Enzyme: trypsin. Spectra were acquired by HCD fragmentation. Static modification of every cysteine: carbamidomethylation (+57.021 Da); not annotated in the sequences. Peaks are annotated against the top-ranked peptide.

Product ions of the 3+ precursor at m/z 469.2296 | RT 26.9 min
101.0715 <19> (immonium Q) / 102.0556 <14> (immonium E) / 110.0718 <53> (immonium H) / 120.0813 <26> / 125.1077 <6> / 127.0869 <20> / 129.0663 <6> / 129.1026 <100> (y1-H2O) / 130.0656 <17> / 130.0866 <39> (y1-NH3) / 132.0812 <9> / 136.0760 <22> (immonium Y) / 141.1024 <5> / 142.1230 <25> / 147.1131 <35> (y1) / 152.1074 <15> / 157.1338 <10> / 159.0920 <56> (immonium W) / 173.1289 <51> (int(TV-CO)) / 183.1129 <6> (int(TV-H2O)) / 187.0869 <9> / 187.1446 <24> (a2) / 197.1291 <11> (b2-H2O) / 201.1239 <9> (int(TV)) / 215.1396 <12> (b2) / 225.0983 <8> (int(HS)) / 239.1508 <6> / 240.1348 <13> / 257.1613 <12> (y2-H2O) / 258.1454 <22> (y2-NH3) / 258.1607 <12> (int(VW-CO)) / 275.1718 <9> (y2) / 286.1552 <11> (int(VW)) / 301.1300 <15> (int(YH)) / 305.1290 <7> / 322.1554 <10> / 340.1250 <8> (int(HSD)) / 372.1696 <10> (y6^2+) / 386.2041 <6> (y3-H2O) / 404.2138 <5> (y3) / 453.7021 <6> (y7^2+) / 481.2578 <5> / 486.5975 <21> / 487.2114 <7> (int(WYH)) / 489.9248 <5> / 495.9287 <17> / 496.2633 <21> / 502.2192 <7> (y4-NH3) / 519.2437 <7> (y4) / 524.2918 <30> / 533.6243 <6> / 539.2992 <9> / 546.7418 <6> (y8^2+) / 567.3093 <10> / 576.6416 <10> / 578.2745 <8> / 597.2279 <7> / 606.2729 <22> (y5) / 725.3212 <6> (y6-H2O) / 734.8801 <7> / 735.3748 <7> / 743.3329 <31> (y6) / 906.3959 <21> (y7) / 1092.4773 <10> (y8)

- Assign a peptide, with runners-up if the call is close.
  LTVWYHSDEQK
Confidence: 99%
Close rivals: -

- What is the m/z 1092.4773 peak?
  m/z 1092.4773 is labelled y8, which refers to the last 8 residues (WYHSDEQK), charge 1+.